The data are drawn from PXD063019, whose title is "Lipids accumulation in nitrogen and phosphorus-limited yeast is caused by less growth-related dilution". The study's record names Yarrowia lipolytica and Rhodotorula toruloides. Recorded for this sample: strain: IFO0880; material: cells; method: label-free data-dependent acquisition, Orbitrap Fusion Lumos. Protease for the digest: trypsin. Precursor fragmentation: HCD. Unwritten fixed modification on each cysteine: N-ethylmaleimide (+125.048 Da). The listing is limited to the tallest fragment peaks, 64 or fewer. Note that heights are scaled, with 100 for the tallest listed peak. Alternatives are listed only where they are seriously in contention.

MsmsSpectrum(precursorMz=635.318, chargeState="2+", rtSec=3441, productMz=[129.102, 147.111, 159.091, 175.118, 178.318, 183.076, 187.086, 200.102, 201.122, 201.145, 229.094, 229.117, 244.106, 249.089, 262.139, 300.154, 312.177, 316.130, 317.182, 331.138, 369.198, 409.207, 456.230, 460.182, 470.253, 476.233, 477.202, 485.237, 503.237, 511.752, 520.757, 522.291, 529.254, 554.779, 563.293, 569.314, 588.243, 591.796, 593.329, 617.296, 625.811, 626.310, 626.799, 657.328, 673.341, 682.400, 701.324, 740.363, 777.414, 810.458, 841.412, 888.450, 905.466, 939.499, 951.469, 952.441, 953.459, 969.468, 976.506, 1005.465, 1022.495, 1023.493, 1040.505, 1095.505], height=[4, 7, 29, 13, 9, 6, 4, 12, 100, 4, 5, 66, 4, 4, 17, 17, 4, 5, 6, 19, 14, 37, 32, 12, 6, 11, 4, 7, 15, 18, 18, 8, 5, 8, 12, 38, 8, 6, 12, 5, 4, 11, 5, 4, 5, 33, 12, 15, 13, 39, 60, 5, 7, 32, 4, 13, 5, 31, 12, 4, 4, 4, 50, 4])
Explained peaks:
175.12,y1
312.18,y2
369.20,y3
456.23,y4
569.31,y5
682.40,y6
810.46,y7
939.50,y8
470.25,y8++
563.29,y9++
591.80,y10++
331.14,b3
460.18,b4
588.24,b5
701.32,b6
1095.51,b10
554.78,y9-NH3++
626.31,prec-H2O++
626.80,prec-NH3++
159.09,imm W
What it could be:
* SGWEQLLSGHR (confident)
Calculated monoisotopic mass: 1268.6262 Da; Share of listed intensity explained: 34%; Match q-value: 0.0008
Likely co-fragmented peptide: DLAQTM[+15.9949]AIFDK (2+, m/z 634.81): y1 147.11, b2 229.12, y2 262.14, b3 300.15, y3 409.21, y4 522.29, y5 593.33, y6 740.36, y7 841.41, y8 969.47, y9 1040.51